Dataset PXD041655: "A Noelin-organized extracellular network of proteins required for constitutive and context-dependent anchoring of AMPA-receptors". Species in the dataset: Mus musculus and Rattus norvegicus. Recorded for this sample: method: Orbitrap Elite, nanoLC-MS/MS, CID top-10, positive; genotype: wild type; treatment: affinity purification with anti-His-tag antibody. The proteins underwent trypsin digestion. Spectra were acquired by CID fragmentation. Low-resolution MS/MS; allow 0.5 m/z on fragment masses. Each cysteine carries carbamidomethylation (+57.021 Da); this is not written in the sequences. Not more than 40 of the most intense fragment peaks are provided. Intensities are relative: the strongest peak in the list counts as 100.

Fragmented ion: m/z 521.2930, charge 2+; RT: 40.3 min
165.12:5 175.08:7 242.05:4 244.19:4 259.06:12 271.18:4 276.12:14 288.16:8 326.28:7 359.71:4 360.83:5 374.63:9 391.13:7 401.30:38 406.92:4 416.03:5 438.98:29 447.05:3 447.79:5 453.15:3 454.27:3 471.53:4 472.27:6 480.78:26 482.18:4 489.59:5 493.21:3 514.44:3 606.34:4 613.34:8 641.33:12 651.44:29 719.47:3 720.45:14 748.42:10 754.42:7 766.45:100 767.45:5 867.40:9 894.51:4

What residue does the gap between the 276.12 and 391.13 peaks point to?
The match is serine (S) with formylation: gap 115.01, residue mass 115.03.

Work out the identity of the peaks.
{"175.08": "y1 +R", "288.16": "y2 +I", "401.30": "y3 +I", "514.44": "y4 +I", "651.44": "y5 +H", "326.28": "y5^2", "766.45": "y6 +S[+27.9949]", "894.51": "y7 +Q", "447.79": "y7^2", "276.12": "b2 +FQ", "391.13": "b3 +S[+27.9949]", "641.33": "b5 +HI", "754.42": "b6 +I", "867.40": "b7 +I", "271.18": "y2-NH3", "748.42": "y6-H2O", "374.63": "y6-H2O^2", "438.98": "y7-H2O^2", "259.06": "b2-NH3", "613.34": "a5", "767.45": "y6 M+1"}

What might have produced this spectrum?
FQS[+27.9949]HIIIR
Match confidence: 0.90

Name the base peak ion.
m/z: 766.45 | Ion: y6 | Description: the last 6 residues (SHIIIR), charge 1+